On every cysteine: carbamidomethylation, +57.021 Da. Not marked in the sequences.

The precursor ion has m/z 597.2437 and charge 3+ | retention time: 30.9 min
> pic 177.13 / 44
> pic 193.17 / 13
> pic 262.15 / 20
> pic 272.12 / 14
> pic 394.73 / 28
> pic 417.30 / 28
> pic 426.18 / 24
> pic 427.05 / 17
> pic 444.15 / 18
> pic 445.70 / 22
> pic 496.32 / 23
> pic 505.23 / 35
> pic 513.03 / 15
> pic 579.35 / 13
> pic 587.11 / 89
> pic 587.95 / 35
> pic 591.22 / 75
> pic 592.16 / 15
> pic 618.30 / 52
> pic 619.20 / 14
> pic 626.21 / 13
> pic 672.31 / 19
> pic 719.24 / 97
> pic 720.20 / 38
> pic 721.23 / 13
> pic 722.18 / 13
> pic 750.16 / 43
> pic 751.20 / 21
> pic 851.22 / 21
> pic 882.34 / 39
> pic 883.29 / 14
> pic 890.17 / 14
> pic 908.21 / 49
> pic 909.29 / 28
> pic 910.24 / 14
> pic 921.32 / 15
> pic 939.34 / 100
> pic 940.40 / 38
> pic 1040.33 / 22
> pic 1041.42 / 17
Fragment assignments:
m/z 262.15: y2
m/z 505.23: y4
m/z 618.30: y5
m/z 719.24: y6
m/z 882.34: y7
m/z 939.34: y8
m/z 1040.33: y9
m/z 587.11: b4
m/z 750.16: b5
m/z 851.22: b6
m/z 426.18: b6(2+)
m/z 908.21: b7
m/z 921.32: y8-H2O
m/z 445.70: b7-H2O(2+)
m/z 722.18: a5
m/z 591.22: parent-H2O(3+)
m/z 587.95: b4 13C
m/z 619.20: y5 13C
m/z 720.20: y6 13C
m/z 751.20: b5 13C
m/z 883.29: y7 13C
m/z 909.29: b7 13C
m/z 940.40: y8 13C
m/z 1041.42: y9 13C
Proposed peptides: {"HCECYTGYTLNEDK": "99%"}
Modifications: only the fixed ones | Molecular formula: C74H108N20O28S2 | Calculated monoisotopic mass: 1788.7083 Da | Explained intensity: 75% | Bond coverage: 8 of 13 | Order not shown by the fragments: H1-C4, N11-E12, D13-K14

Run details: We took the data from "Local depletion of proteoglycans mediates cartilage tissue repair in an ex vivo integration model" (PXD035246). Sample origin: Sus scrofa domesticus. enzyme=trypsin. How were the spectra acquired? On Orbitrap Fusion Lumos, using HCD. Fragment m/z values are accurate only to about 0.5.